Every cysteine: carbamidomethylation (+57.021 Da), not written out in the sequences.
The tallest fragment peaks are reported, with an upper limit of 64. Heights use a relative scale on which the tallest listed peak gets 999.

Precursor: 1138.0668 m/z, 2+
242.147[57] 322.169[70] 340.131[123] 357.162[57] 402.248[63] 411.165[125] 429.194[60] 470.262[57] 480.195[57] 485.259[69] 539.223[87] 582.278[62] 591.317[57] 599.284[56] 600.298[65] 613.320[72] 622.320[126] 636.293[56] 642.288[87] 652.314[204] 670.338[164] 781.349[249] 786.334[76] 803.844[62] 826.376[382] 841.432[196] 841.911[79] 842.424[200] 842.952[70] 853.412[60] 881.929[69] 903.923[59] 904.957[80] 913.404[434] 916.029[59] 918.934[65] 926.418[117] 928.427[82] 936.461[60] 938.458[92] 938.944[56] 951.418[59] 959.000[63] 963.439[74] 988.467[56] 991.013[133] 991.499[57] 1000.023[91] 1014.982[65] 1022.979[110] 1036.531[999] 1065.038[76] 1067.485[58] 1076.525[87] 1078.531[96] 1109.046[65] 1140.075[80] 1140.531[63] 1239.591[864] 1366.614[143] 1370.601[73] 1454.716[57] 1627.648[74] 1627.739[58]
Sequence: KSDLFQEDLYPPTAGPDPALT [probable, 90%]
Modifications: none
Chemical formula: C103H155N23O35
Theoretical neutral mass: 2274.1056 Da
Precursor error: +5.9 ppm
Matched intensity: 33%
Backbone bonds with an ion: 8 of 20
Protein: Coronin-1A (Coro1a, O89053)
Taxon: Mus musculus
Interpreted peaks:
- y11, 1036.53
- b10, 1239.59
- y9, 842.42
- y7, 670.34
- b20²⁺, 1078.53
- b9, 1076.53
- b8, 963.44
- y6, 613.32
- b5, 591.32

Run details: Species sampled: Mus musculus. Peptides were generated by digestion with trypsin. The measurements were made on timsTOF Pro 2.